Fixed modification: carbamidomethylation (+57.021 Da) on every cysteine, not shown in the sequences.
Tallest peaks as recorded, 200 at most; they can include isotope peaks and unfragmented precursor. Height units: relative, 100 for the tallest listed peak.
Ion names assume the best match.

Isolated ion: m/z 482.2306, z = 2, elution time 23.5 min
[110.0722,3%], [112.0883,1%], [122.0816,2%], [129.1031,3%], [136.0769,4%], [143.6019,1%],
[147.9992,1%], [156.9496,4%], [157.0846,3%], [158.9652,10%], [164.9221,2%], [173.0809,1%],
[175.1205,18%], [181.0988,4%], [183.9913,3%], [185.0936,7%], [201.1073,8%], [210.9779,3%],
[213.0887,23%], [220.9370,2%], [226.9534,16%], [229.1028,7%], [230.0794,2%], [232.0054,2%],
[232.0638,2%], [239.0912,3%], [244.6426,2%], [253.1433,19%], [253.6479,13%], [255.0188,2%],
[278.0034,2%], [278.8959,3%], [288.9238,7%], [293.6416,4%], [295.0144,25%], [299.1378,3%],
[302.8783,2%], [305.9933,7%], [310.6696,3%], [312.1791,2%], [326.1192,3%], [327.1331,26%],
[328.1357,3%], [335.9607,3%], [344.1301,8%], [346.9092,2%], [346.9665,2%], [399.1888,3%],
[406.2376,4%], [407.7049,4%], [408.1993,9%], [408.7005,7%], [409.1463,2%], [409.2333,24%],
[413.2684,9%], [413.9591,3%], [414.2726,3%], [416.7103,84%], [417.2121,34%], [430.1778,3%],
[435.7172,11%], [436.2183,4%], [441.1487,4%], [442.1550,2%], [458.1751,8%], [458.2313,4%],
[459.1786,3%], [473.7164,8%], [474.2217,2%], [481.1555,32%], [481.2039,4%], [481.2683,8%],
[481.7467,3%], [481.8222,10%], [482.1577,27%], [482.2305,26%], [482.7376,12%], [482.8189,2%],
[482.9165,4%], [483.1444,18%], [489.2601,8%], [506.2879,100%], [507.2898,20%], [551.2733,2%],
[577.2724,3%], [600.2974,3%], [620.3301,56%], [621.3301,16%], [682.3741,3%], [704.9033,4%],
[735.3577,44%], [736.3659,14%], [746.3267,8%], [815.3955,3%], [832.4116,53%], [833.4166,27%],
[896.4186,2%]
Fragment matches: y1 (175.1205); y2 (312.1791); y3 (409.2333); y4 (506.2879); y5 (620.3301); y5^2+ (310.6696); y6 (735.3577); y7 (832.4116); y7^2+ (416.7103); b2 (229.1028); b3 (344.1301); b4 (458.1751); y4-NH3 (489.2601); y7-H2O^2+ (407.7049); y7-NH3^2+ (408.1993); b3-H2O (326.1192); b4-NH3 (441.1487); a2 (201.1073); a4 (430.1778); precursor-NH3^2+ (473.7164); precursor^2+ (482.2305); int PD-CO (185.0936); int PD (213.0887); int DN (230.0794); int PDN (327.1331); imm. H (110.0722); imm. R-NH3 (112.0883); int PDN 13C (328.1357); y7-NH3^2+ 13C (408.7005); y7^2+ 13C (417.2121); b4-NH3 13C (442.1550); b4 13C (459.1786); precursor-NH3^2+ 13C (474.2217); y4 13C (507.2898); y5 13C (621.3301); y6 13C (736.3659); y7 13C (833.4166)
Rank 1: MPDNPPHR
Assignment confidence: high, 99%
Modifications: none
Formula: C40H62N14O12S
Calculated mass: 962.4392 Da
Cleavages seen: 7 of 7
Source protein: Neuferricin (CYB5D2, Q8WUJ1)
Residues: 230-237

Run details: Sample organism: Homo sapiens. Fragmentation: HCD.